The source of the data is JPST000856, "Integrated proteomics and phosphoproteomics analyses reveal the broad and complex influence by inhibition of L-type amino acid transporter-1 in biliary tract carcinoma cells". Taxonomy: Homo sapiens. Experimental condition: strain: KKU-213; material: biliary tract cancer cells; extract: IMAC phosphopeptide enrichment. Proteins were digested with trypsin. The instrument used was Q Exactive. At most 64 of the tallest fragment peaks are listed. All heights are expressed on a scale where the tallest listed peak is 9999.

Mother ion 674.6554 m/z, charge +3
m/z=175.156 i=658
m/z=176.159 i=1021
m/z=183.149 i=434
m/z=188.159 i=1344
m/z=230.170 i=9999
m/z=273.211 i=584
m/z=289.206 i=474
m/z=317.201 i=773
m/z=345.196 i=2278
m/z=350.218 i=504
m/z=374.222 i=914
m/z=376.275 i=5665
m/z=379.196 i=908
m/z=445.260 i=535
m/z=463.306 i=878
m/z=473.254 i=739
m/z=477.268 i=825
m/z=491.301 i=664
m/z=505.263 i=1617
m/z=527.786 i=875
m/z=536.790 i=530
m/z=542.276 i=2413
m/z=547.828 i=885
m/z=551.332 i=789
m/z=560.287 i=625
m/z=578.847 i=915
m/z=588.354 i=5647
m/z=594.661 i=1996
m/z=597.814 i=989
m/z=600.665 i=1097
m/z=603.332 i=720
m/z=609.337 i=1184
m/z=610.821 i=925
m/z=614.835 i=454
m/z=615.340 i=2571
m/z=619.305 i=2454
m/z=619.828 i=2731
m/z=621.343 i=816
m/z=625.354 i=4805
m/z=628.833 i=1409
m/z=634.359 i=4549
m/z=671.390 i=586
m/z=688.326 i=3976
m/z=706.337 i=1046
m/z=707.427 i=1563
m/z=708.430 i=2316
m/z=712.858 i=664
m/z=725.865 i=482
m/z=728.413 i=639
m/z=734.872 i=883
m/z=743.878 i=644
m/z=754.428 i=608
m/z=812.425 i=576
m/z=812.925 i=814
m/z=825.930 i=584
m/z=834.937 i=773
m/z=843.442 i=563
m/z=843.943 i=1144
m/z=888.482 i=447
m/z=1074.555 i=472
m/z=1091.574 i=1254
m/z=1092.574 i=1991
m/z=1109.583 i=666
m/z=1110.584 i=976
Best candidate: [TMT6plex]-SGMNSPLRT[Phospho]T[Phospho]PDK[TMT6plex]
Chance of being right: 55%
Also possible: [TMT6plex]-SGMNS[Phospho]PLRTT[Phospho]PDK[TMT6plex] (prob. 40%)
From protein: Zinc finger protein 148 (ZNF148, Q9UQR1); Species: Homo sapiens; Observed mass: 2020.944 Da
Ions assigned (top candidate): {"230.170": "intact tag", "289.206": "a1", "317.201": "b1", "374.222": "b2", "376.275": "y1", "477.268": "a3", "491.301": "y2", "505.263": "b3", "527.786": "b8-H2O++", "536.790": "b8++", "588.354": "y3", "619.305": "b4", "671.390": "y4-H3PO4", "688.326": "b5-H2O", "706.337": "b5"}